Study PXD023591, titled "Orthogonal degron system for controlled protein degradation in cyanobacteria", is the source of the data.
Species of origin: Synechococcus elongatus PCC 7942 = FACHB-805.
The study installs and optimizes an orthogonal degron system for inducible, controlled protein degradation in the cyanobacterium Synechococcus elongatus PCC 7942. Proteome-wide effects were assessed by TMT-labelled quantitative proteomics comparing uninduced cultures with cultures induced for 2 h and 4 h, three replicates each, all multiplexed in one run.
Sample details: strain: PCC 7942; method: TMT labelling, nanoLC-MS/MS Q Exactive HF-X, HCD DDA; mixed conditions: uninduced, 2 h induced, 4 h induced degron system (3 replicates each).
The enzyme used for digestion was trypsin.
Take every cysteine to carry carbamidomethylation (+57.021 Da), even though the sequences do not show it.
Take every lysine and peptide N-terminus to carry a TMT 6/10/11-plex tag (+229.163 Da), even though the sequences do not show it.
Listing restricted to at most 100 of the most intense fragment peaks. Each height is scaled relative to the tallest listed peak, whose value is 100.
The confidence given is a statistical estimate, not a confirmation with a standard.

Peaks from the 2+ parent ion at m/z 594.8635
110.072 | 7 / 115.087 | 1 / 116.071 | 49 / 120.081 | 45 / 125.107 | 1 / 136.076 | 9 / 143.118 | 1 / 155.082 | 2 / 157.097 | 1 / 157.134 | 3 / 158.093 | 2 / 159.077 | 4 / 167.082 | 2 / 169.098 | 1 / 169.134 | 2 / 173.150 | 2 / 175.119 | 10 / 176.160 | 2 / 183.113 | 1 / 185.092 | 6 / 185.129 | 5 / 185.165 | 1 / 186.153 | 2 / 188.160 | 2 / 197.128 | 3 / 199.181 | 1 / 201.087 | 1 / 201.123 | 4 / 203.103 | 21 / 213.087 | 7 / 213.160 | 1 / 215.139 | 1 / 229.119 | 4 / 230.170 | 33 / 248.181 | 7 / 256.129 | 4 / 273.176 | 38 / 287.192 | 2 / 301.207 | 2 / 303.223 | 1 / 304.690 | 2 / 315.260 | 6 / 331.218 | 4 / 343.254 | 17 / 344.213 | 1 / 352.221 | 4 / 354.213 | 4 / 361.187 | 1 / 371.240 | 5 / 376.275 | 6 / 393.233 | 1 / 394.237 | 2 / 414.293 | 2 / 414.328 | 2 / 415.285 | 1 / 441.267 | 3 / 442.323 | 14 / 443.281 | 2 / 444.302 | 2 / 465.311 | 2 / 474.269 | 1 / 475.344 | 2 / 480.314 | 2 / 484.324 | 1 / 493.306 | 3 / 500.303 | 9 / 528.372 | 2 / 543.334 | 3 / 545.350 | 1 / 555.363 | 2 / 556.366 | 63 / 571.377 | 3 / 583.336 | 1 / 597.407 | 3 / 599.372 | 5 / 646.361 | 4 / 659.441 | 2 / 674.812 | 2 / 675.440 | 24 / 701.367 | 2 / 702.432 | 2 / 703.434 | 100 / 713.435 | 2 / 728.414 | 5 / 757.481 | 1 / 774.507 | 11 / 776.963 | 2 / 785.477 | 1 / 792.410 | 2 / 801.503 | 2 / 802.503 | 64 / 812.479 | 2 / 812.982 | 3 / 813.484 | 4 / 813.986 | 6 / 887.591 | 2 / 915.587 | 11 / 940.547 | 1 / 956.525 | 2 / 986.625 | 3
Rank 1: LVNFVIASP (99%)
Modified residues: only the fixed ones
Formula: C54[13C]4H94N11[15N]O14
Matched intensity: 67%
Cleavages seen: 8 of 8
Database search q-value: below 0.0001
Order not shown by the fragments: none
Ion assignments: y1 116.071 | y2 203.103 | b1 343.254 | b2 442.323 | b3 556.366 | b4 703.434 | b5 802.503 | b6 915.587 | b7 986.625 | y2-H2O 185.092 | y3-H2O 256.129 | b5-NH3 785.477 | a1 315.260 | a2 414.328 | a3 528.372 | a4 675.440 | a5 774.507 | a6 887.591 | int. IA-CO 157.134 | int. AS 159.077 | int. IA 185.129 | int. VI-CO 185.165 | int. VI 213.160 | int. VNF 361.187 | int. NFVI 474.269 | Imm-F 120.081 | cleaved tag 230.170